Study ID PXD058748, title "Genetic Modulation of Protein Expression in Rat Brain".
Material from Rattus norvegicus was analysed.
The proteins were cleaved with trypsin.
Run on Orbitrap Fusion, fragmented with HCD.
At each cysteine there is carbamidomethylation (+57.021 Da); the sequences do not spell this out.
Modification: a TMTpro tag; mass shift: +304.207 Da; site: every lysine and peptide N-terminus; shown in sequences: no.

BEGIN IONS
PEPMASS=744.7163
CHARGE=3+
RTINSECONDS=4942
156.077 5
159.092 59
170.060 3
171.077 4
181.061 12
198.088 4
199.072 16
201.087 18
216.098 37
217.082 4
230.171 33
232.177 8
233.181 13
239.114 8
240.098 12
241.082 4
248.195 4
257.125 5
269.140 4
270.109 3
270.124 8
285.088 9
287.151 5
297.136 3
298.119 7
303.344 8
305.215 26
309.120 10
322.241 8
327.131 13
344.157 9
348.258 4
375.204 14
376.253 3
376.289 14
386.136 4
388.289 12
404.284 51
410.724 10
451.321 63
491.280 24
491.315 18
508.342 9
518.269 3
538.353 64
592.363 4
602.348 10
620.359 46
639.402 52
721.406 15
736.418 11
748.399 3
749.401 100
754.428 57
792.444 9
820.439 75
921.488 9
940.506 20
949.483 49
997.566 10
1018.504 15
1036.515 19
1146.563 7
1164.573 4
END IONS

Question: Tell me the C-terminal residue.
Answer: K, that is, lysine.

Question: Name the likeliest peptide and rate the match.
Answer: VSEEAESQQWDTSK
Confidence in the match: high, 99%

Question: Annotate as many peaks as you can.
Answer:
749.40,b4
820.44,b5
538.35,y2
451.32,y1
159.09,immonium W
754.43,y4
639.40,y3
404.28,b1
949.48,b6
620.36,b3
216.10,int. SQ
305.22,tag ion
940.51,y5
1036.52,b7
201.09,int. EA
491.32,b2
199.07,int. SE-H2O
721.41,a4
1018.50,b7-H2O
376.29,a1
736.42,y4-H2O
602.35,b3-H2O
921.49,a6
344.16,int. SQQ
792.44,a5
1146.56,b8-H2O
257.13,int. QQ
198.09,int. SQ-H2O
217.08,int. SE
592.36,a3
1164.57,b8

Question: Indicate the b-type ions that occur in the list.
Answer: b1, b2, b3, b4, b5, b6, b7 and b8.

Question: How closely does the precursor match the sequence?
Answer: The computed m/z is 744.7140; the error is therefore +3.0 ppm.